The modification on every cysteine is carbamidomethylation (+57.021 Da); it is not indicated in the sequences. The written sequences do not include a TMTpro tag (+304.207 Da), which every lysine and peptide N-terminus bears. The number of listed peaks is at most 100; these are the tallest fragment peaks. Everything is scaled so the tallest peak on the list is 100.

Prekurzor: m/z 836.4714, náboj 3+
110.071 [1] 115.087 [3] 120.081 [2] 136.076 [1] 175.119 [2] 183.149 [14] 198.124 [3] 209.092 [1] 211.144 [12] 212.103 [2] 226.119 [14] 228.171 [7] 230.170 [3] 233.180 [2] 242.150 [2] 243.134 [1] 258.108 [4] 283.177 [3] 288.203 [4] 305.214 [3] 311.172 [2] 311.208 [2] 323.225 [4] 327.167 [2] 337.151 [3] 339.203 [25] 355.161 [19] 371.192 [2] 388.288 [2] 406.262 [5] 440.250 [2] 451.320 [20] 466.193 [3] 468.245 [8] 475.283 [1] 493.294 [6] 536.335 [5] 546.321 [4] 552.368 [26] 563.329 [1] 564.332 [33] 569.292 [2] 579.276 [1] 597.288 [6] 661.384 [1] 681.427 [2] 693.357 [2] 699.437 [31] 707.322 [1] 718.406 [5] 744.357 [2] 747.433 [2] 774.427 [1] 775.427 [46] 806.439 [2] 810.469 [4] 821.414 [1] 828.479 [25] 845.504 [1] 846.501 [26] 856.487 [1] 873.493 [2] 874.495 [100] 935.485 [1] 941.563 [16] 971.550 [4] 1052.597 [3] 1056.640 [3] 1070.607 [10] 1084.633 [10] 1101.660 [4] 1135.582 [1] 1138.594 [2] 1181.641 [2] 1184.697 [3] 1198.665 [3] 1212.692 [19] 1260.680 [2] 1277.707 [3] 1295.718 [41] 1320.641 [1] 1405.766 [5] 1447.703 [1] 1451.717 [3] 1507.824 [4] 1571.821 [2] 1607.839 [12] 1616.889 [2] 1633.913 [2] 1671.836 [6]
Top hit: TSAPGGVPLQPQELEFTK
Probability correct: 99%
Other contenders: -
Elemental formula: C101[13C]14H185N23[15N]4O34; Mass error: -0.2 ppm; Explained intensity: 87%; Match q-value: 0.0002; Source protein: Cytochrome b-c1 complex subunit 2, mitochondrial (Uqcrc2, P32551); Order taken from the database: none
Assigned peaks: {"451.32": "y1", "552.37": "y2", "699.44": "y3", "828.48": "y4", "941.56": "y5", "1070.61": "y6", "1198.67": "y7", "1295.72": "y8", "1633.91": "y11", "406.26": "b1", "493.29": "b2", "564.33": "b3", "661.38": "b4", "718.41": "b5", "775.43": "b6", "874.50": "b7", "971.55": "b8", "1084.63": "b9", "1212.69": "b10", "681.43": "y3-H2O", "810.47": "y4-H2O", "1052.60": "y6-H2O", "1181.64": "y7-NH3", "1277.71": "y8-H2O", "1405.77": "y9-H2O", "1616.89": "y11-NH3", "475.28": "b2-H2O", "546.32": "b3-H2O", "856.49": "b7-H2O", "536.34": "a3", "747.43": "a6", "846.50": "a7", "1056.64": "a9", "1184.70": "a10", "183.15": "internal-PL-CO", "198.12": "internal-QP-CO", "211.14": "internal-PL", "212.10": "internal-PGG", "226.12": "internal-QP", "242.15": "internal-LQ", "243.13": "internal-EL", "258.11": "internal-QE", "311.17": "internal-PGGV", "337.15": "internal-PQE-H2O", "339.20": "internal-PLQ", "355.16": "internal-PQE", "371.19": "internal-QEL", "468.25": "internal-PQEL", "597.29": "internal-PQELE", "693.36": "internal-PLQPQE", "744.36": "internal-PQELEF", "120.08": "imm F", "305.21": "whole tag"}

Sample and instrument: The sample comes from Rattus norvegicus. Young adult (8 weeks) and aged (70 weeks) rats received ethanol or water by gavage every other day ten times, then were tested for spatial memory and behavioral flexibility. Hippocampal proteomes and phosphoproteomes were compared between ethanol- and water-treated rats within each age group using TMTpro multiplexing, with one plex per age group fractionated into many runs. The sample: material: hippocampus; time: aged (70 weeks old at start); tmt mix: ethanol gavage and water gavage rats; fraction: 4. The protein sample was treated with trypsin for digestion. Instrument | Q Exactive HF.